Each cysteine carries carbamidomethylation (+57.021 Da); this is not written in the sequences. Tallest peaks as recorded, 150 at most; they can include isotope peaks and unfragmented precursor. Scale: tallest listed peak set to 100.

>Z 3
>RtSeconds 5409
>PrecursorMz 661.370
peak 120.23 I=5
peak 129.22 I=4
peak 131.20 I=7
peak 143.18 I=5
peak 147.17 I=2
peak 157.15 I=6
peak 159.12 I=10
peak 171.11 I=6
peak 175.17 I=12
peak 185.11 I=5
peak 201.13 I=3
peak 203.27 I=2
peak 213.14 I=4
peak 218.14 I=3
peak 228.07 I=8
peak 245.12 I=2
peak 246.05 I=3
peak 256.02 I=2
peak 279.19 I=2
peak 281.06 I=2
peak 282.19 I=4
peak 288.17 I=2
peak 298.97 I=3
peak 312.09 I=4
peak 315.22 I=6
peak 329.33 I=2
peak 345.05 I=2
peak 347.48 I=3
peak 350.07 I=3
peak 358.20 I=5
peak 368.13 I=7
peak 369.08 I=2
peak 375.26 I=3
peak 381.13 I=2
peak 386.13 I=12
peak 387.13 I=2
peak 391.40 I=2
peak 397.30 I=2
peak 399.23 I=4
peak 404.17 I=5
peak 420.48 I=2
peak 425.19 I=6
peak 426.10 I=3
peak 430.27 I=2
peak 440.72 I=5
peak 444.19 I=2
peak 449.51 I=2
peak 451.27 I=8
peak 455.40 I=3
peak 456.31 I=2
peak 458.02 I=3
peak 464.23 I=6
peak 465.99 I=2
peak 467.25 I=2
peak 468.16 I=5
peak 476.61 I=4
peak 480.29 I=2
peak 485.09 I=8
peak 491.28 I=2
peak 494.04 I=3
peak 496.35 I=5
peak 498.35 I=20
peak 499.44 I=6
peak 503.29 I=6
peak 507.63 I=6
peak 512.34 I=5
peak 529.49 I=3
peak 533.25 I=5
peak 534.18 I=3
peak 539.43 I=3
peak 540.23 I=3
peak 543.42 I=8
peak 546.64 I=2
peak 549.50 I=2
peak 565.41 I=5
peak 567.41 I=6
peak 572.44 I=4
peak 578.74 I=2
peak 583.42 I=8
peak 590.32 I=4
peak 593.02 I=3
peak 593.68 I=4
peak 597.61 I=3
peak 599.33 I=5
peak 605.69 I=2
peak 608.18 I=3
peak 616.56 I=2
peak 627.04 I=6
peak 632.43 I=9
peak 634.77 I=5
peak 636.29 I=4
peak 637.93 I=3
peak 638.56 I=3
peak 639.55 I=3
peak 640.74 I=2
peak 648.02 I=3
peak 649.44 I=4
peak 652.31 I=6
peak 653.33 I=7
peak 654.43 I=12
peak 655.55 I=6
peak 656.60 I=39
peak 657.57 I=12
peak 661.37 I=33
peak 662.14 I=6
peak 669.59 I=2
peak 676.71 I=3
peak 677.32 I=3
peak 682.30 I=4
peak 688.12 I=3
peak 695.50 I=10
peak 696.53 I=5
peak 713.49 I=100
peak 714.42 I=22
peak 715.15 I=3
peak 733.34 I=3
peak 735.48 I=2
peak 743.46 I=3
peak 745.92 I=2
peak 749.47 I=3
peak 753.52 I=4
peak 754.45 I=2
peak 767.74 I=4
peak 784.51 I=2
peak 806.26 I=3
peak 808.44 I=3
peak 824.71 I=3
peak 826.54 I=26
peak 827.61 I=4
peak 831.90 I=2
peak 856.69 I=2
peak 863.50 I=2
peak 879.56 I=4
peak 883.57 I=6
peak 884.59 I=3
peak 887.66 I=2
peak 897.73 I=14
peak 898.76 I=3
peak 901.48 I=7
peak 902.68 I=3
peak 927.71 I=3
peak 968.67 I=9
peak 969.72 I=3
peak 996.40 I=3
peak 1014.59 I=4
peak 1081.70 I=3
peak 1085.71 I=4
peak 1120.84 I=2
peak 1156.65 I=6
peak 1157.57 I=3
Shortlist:
  SASSAVSPDVLAAIGGTPLIR (99%)
Mods: none; Elemental formula: C86H148N24O29; Calculated monoisotopic mass: 1981.0844 Da; Backbone bonds with an ion: 12 of 20; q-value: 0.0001; Source protein: Cysteine synthase A (KEC54_08120, A0AAX3WJ01); Protein positions: 2-22; Taxon: Methylorubrum extorquens; Observed mass: 1981.088 Da; Residues the ladder does not order: S1-A2, S3-A5, P8-V10, G16-T17, P18-I20
Peak labels: 175.17 [y1+], 498.35 [y4+], 656.60 [y6+], 713.49 [y7+], 826.54 [y8+], 897.73 [y9+], 968.67 [y10+], 1081.70 [y11+], 159.12 [b2+], 404.17 [b5+], 503.29 [b6+], 590.32 [b7+], 901.48 [b10+], 1014.59 [b11+], 543.42 [b12++], 1156.65 [b13+], 695.50 [y7-H2O+], 386.13 [b5-H2O+], 218.14 [a3+], 387.13 [b5-H2O+ isotope], 499.44 [y4+ isotope], 657.57 [y6+ isotope], 696.53 [y7-H2O+ isotope], 714.42 [y7+ isotope], 827.61 [y8+ isotope], 898.76 [y9+ isotope], 969.72 [y10+ isotope], 1157.57 [b13+ isotope]

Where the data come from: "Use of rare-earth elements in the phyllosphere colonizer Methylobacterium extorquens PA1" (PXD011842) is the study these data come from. The origin of the sample is Methylorubrum extorquens PA1. Sample conditions: strain: PA1; material: bacterial cells; setting: in planta (Arabidopsis thaliana phyllosphere). The proteins were cleaved with trypsin. MS instrument: Orbitrap Fusion | fragmentation: HCD. MS2 resolution: low (0.5 m/z tolerance).